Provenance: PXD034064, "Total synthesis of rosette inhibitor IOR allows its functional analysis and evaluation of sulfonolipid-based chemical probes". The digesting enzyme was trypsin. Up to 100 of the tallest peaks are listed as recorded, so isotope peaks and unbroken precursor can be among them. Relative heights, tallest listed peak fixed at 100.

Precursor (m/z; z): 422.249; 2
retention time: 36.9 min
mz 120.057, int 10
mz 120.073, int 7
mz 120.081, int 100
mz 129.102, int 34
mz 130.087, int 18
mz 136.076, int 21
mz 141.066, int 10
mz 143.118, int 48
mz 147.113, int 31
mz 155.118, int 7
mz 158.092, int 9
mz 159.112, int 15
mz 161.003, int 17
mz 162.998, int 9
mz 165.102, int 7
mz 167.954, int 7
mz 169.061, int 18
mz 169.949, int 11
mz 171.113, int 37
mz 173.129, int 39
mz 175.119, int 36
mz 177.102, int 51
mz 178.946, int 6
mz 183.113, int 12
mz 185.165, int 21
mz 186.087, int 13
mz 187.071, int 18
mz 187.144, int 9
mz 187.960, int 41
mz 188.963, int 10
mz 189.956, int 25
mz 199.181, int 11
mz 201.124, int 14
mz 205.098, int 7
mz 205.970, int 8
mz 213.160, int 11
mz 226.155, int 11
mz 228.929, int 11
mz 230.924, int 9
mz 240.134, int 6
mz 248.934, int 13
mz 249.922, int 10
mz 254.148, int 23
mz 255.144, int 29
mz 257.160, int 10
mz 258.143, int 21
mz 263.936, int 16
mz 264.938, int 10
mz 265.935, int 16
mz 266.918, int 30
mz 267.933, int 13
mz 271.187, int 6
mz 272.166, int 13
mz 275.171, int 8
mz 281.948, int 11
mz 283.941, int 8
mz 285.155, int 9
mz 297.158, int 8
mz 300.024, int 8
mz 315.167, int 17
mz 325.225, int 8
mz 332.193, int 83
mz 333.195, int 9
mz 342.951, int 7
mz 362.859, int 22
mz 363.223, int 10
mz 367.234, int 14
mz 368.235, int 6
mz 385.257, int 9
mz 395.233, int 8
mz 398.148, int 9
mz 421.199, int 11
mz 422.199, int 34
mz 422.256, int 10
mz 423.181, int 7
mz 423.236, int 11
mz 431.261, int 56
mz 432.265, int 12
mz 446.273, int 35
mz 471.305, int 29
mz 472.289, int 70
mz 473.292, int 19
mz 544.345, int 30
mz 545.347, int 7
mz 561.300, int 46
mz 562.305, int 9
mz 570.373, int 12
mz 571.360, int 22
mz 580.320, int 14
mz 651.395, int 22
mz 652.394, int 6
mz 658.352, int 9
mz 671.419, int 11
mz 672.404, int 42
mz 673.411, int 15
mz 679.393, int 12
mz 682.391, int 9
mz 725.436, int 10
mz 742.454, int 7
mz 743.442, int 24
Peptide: EGLLVGQK [0.99]
Backbone bonds with an ion: 6 of 7
Taxon: Salpingoeca rosetta
Precursor neutral mass: 842.483 Da
Order not shown by the fragments: E1-G2
Ions assigned: 129.102 y1-H2O+, 130.087 y1-NH3+, 147.113 y1+, 169.061 b2-H2O+, 187.071 b2+, 257.160 y2-H2O+, 258.143 y2-NH3+, 275.171 y2+, 315.167 y3-NH3+, 332.193 y3+, 333.195 y3+ 13C, 395.233 b4-H2O+, 431.261 y4+, 432.265 y4+ 13C, 544.345 y5+, 545.347 y5+ 13C